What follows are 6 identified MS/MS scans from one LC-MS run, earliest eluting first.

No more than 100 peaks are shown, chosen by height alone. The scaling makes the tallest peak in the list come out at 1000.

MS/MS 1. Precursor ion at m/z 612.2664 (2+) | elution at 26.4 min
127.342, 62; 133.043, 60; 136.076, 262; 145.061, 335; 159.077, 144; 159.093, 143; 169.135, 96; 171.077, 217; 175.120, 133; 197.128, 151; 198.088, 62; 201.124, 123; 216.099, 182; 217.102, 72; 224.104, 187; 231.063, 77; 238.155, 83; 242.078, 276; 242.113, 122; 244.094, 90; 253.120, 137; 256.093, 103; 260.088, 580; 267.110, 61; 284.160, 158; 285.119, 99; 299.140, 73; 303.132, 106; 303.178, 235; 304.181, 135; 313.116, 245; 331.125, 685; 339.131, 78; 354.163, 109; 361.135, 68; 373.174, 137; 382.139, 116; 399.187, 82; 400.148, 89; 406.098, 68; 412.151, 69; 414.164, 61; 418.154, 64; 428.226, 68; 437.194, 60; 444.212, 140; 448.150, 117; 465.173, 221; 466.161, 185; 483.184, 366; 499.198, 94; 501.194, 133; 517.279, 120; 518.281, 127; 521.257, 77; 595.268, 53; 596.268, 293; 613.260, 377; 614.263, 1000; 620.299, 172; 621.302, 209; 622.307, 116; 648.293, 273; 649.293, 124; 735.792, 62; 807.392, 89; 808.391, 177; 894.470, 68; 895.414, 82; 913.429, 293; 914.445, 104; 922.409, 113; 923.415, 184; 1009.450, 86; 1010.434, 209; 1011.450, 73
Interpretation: SGASDWTTDQR
Assignment confidence: 90%
Precursor mass error: -2.6 ppm; Backbone bonds with an ion: 7 of 10; Residues whose order the peaks leave open: S1-G2, T7-D9
Fragment assignments: y1 at 175.120, y2 at 303.178, y5 at 620.299, b2 at 145.061, b3 at 216.099, b4 at 303.132, b5 at 418.154, b3-H2O at 198.088, b4-H2O at 285.119, b5-H2O at 400.148, Imm-W at 159.093

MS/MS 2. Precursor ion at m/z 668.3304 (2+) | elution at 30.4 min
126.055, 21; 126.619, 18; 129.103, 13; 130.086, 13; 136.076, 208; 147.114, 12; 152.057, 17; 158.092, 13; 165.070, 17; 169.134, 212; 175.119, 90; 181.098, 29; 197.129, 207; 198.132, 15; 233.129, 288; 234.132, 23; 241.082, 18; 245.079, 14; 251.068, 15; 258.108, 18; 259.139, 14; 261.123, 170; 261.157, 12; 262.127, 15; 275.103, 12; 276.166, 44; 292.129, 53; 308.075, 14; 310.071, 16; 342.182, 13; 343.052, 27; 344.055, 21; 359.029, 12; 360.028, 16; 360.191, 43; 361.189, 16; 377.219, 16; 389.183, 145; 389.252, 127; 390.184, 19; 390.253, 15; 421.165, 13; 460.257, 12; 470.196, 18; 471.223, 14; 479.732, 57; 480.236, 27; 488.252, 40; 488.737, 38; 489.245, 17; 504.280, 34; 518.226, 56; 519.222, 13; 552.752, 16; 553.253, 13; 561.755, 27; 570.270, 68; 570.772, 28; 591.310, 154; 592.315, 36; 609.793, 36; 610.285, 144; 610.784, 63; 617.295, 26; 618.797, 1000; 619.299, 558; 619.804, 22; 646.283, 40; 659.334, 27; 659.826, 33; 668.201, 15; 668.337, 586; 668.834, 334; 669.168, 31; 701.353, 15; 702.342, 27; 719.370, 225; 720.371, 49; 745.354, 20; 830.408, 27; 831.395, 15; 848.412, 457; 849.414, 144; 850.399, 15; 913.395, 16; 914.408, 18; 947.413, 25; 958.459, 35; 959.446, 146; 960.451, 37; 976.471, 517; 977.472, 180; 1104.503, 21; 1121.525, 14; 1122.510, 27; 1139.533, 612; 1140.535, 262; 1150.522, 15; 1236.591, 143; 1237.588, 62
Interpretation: VPYQEQSDLTR
Assignment confidence: 99%
Precursor mass error: -0.3 ppm; Backbone bonds with an ion: 10 of 10; Residues whose order the peaks leave open: none
Fragment assignments: y1 at 175.119, y2 at 276.166, y3 at 389.252, y4 at 504.280, y5 at 591.310, y6 at 719.370, y7 at 848.412, y8 at 976.471, y8++ at 488.737, y9 at 1139.533, y9++ at 570.270, y10 at 1236.591, y10++ at 618.797, b2 at 197.129, b3 at 360.191, b4 at 488.252, b5 at 617.295, b6 at 745.354, b8 at 947.413, y1-NH3 at 158.092, y2-NH3 at 259.139, y6-H2O at 701.353, y6-NH3 at 702.342, y7-H2O at 830.408, y8-H2O at 958.459, y8-NH3 at 959.446, y8-H2O++ at 479.732, y9-H2O at 1121.525, y9-NH3 at 1122.510, y9-NH3++ at 561.755, y10-H2O++ at 609.793, y10-NH3++ at 610.285, b3-H2O at 342.182, b4-NH3 at 471.223, a2 at 169.134, a4 at 460.257, parent++ at 668.337, PY-CO internal at 233.129, QE internal at 258.108, PY internal at 261.123, YQ internal at 292.129, PYQ internal at 389.183, PYQE internal at 518.226, PYQEQ internal at 646.283, Imm-Y at 136.076, b2 13C at 198.132, PY-CO internal 13C at 234.132, PY internal 13C at 262.127, PYQ internal 13C at 390.184, y3 13C at 390.253, y8-H2O++ 13C at 480.236, y9++ 13C at 570.772, y5 13C at 592.315, y10-NH3++ 13C at 610.784, y10++ 13C at 619.299, y10++ 13C2 at 619.804, parent++ 13C at 668.834, y6 13C at 720.371, y7 13C at 849.414, y8-NH3 13C at 960.451, y8 13C at 977.472, y9 13C at 1140.535, y10 13C at 1237.588

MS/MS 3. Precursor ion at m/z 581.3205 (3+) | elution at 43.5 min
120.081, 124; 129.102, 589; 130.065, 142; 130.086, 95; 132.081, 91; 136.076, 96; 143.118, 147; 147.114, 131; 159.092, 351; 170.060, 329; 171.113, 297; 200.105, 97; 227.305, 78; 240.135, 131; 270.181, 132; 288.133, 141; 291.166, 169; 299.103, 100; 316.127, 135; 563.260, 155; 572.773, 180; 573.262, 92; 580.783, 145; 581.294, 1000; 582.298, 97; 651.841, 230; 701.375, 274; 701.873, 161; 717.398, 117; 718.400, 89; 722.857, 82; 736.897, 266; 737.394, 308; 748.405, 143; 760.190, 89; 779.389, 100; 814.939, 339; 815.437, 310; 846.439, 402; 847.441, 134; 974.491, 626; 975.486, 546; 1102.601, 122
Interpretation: IGVAVAEKPEGPFTAQK
Assignment confidence: 99%
Precursor mass error: -0.8 ppm; Backbone bonds with an ion: 9 of 16; Residues whose order the peaks leave open: A6-E7, P9-E10, G11-Q16
Fragment assignments: y1 at 147.114, y7 at 748.405, y9 at 974.491, y10 at 1102.601, y12++ at 651.841, y13++ at 701.375, y14++ at 736.897, y16++ at 814.939, b2 at 171.113, b3 at 270.181, y1-H2O at 129.102, y1-NH3 at 130.086, a2 at 143.118, AQ internal at 200.105, Imm-F at 120.081, y13++ 13C at 701.873, y14++ 13C at 737.394, y16++ 13C at 815.437, y9 13C at 975.486

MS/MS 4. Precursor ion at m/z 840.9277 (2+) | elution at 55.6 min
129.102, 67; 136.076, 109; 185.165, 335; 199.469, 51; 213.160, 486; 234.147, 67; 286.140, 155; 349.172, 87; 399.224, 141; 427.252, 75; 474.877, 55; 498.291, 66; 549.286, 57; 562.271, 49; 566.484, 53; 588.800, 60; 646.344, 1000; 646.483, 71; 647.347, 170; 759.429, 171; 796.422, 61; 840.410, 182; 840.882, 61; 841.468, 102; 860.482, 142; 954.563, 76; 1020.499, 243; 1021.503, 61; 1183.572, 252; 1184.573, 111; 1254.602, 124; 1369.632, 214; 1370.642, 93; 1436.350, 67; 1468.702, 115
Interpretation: VIVDAYC(+57.02)TIPTVDSK
Assignment confidence: 99%
Precursor mass error: -1.9 ppm; Backbone bonds with an ion: 11 of 14; Residues whose order the peaks leave open: V1-I2, T11-V12, S14-K15
Fragment assignments: y2 at 234.147, y3 at 349.172, y5 at 549.286, y6 at 646.344, y7 at 759.429, y8 at 860.482, y9 at 1020.499, y10 at 1183.572, y11 at 1254.602, y12 at 1369.632, y13 at 1468.702, b2 at 213.160, b4 at 427.252, b5 at 498.291, y1-H2O at 129.102, a2 at 185.165, VDA internal at 286.140, IVDA internal at 399.224, Imm-Y at 136.076, y6 13C at 647.347, y9 13C at 1021.503, y10 13C at 1184.573, y12 13C at 1370.642

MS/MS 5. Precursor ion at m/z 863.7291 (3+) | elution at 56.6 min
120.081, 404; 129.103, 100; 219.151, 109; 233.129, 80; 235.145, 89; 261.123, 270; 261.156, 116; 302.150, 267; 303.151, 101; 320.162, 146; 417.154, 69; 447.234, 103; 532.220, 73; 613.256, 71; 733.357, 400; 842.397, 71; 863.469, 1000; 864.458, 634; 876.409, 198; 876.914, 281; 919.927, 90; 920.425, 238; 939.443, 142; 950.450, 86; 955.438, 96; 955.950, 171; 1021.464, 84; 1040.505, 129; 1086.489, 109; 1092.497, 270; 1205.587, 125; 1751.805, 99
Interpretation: ATFVNM(+15.99)ASPQADYHTYTIDWNK
Assignment confidence: 90%
Precursor mass error: +0.5 ppm; Backbone bonds with an ion: 8 of 21; Residues whose order the peaks leave open: A1-F3, V4-M6, P9-H14, Y16-D19, N21-K22
Fragment assignments: y2 at 261.156, y3 at 447.234, y7 at 939.443, y8 at 1040.505, y14 at 1751.805, y14++ at 876.409, y15++ at 919.927, y16++ at 955.438, b3 at 320.162, y1-H2O at 129.103, b3-H2O at 302.150, parent-CH4SO+++ at 842.397, Imm-F at 120.081, b3-H2O 13C at 303.151, y14++ 13C at 876.914

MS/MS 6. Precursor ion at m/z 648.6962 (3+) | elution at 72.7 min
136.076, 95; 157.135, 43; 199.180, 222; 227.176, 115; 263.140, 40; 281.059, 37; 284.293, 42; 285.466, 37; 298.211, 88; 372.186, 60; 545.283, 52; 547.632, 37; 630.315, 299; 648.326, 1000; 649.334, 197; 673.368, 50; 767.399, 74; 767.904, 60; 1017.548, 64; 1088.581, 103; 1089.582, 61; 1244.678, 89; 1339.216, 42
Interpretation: LLALSTTGVASTIFSHTPK
Assignment confidence: 90%
Precursor mass error: -3.1 ppm; Backbone bonds with an ion: 7 of 18; Residues whose order the peaks leave open: S5-T6, G8-V9, S11-K19
Fragment assignments: y9 at 1017.548, y10 at 1088.581, y12 at 1244.678, y13++ at 673.368, y15++ at 767.399, b2 at 227.176, b3 at 298.211, a2 at 199.180, y15++ 13C at 767.904, y10 13C at 1089.582

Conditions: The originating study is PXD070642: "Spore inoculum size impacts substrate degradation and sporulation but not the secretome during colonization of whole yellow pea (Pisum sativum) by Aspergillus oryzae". Species listed for the study: Lathyrus oleraceus and Aspergillus oryzae RIB40. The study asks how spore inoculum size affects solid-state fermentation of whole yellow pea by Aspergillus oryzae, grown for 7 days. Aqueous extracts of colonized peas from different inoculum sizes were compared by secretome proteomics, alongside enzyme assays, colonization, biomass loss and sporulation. Recorded for this sample: material: aqueous extract of colonized pea; time: 7 days; medium: whole yellow pea (solid-state fermentation). Proteolysis was carried out with trypsin. The spectra were recorded on Orbitrap Exploris 480.